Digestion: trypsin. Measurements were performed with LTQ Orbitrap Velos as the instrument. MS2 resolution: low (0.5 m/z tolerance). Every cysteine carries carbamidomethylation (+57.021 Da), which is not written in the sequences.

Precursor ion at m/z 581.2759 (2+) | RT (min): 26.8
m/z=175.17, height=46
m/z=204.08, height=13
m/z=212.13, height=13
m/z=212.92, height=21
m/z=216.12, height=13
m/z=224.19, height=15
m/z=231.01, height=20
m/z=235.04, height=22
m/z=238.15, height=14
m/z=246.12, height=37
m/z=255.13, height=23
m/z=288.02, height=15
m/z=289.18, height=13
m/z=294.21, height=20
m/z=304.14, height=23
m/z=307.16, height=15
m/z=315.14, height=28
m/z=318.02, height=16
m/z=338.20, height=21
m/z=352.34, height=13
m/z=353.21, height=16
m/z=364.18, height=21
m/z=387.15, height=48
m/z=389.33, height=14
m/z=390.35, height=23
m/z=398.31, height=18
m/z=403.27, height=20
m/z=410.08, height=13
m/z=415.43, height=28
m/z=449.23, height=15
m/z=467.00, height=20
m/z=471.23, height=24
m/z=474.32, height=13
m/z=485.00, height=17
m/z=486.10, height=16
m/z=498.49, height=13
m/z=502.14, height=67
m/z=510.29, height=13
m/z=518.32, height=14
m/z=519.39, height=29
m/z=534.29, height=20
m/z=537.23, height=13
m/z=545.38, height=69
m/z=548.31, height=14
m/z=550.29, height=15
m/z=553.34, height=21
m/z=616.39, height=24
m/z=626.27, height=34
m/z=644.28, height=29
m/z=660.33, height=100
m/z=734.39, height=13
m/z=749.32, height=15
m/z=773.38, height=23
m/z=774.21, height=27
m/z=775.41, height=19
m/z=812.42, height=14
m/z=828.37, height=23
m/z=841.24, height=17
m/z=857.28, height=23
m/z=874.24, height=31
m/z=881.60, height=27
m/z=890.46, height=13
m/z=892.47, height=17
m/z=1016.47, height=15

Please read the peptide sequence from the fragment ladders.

The precursor ion (m/z 581.2759, charge 2+) has a neutral mass of 1160.537 Da.

Series: y; read from: C-terminus; start: water plus a proton (19.018):
y1 175.17: +156.15 = R
y3 389.33: +214.16 = a gap consistent with D + V, or L/I + T
y4 518.32: +128.99 = E
y6 660.33: +142.01 = tentatively A + A
y7 775.41: +115.08 = D
y8 890.46: +115.05 = D
Last y ion to whole peptide (MH+): 271.08 = a gap consistent with D + R

For the b series, read from the N-terminus and start from a proton (1.007):
b? 387.15: +386.14 = a stretch that the mass alone does not identify
b? 502.14: +114.99 = D
b? 644.28: +142.14 = tentatively A + A
b? 773.38: +129.10 = E
b? 874.24: +100.86 = T
MH+ less water exceeds the last b ion by 269.29, corresponding to a gap consistent with L/I + R

Joining the ladders at b 874.24 and y 175.17: 113.14 = L/I

That gives <271.08>DD<142.14>ETLR; these steps do not settle the rest. L stands for leucine or isoleucine, which have the same mass.

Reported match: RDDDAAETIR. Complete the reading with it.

271.08 = RD (calculated 271.128)
142.14 = AA (calculated 142.074)
Peptide mass: 1160.542 Da (calculated).

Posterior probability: 90%
What each peak is:
y1+ 175.17
b2-NH3+ 255.13
b3+ 387.15
y3+ 389.33
b4+ 502.14
y4+ 518.32
b6-H2O+ 626.27
b6+ 644.28
y6+ 660.33
b7+ 773.38
y7+ 775.41
b8-NH3+ 857.28
b8+ 874.24
y8+ 890.46